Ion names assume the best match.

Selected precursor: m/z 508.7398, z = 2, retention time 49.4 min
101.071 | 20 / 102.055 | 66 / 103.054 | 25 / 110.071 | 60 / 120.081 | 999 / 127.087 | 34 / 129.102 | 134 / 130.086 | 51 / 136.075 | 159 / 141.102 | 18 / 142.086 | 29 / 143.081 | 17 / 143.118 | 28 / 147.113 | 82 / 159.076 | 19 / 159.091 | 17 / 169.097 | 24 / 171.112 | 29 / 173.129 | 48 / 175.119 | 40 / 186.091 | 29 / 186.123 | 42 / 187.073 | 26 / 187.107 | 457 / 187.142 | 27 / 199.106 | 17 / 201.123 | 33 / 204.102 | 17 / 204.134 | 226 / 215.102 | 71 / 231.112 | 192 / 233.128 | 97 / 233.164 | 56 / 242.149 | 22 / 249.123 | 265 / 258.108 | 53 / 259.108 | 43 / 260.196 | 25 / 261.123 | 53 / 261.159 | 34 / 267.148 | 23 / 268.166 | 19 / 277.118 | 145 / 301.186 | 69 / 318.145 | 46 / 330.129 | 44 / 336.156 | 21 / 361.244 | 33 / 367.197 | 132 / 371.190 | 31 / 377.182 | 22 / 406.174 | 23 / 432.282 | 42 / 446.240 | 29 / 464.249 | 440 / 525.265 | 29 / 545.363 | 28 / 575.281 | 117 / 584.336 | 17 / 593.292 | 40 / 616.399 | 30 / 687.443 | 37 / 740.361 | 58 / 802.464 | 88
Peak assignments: y1 = 147.113; y2 = 204.134; y3 = 367.197; y4 = 464.249; y5 = 593.292; y6 = 740.361; b2 = 277.118; y1-H2O = 129.102; y1-NH3 = 130.086; y2-H2O = 186.123; y2-NH3 = 187.107; y4-H2O = 446.240; y5-H2O = 575.281; b2-H2O = 259.108; b3-H2O = 406.174; a1 = 102.055; a2 = 249.123; int PY-CO = 233.128; int PY = 261.123; int PYG = 318.145; imm. F = 120.081; imm. Y = 136.075
Top candidate: EFFEPYGK
Match probability: 0.99
PTMs: none | Formula: C50H65N9O14 | From protein: Polyadenylate-binding protein (pAbp, P21187) | Taxon: Drosophila melanogaster | Order not fixed by the main ion series: E1-F2

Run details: Sample species: Drosophila melanogaster. Digestion of the proteins employed trypsin. Recorded with HCD fragmentation (instrument: Q Exactive).